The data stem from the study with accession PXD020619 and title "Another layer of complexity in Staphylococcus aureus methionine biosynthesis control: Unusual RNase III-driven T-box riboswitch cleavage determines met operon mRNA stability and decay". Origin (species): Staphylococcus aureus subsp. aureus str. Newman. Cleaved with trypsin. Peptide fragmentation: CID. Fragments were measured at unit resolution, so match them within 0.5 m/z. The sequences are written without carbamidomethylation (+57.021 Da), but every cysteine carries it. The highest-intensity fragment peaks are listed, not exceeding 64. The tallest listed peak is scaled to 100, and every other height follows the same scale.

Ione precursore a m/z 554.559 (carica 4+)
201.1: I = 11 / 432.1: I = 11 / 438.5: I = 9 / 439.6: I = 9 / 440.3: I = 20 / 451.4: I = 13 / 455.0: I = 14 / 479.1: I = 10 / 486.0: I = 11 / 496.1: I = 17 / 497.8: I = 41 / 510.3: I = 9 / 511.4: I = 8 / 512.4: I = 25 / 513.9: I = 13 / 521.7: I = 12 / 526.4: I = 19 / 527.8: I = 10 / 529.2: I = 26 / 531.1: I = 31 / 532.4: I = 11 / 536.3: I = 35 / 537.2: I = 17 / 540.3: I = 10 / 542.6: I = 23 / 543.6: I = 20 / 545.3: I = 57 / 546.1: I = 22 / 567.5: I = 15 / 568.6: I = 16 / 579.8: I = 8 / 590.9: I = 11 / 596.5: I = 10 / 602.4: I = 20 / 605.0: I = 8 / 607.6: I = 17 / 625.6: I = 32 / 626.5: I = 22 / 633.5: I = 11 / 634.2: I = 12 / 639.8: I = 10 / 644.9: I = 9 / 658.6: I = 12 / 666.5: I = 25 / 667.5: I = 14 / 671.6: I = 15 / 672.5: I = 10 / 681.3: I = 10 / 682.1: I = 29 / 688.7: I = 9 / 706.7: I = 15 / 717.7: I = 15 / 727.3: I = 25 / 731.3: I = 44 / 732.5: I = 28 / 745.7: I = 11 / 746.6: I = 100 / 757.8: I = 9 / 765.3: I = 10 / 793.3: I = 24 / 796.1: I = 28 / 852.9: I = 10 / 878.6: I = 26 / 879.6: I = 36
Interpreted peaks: 512.4 y4; 625.6 y5; 479.1 b9^2+; 536.3 b10^2+; 682.1 b12^2+; 746.6 b13^2+; 796.1 b14^2+; 531.1 b14^3+
Likeliest peptide: HVTTIVHPADYQEVLTLLR[+10.0083]
Conf.: 95%
Modifications: a heavy SILAC label on R19
Calculated mass: 2214.2036 Da
Bonds covered: 6 of 18
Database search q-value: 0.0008
Species: Staphylococcus aureus
Order not shown by the fragments: H1-A9, Y11-Q12, T16-R19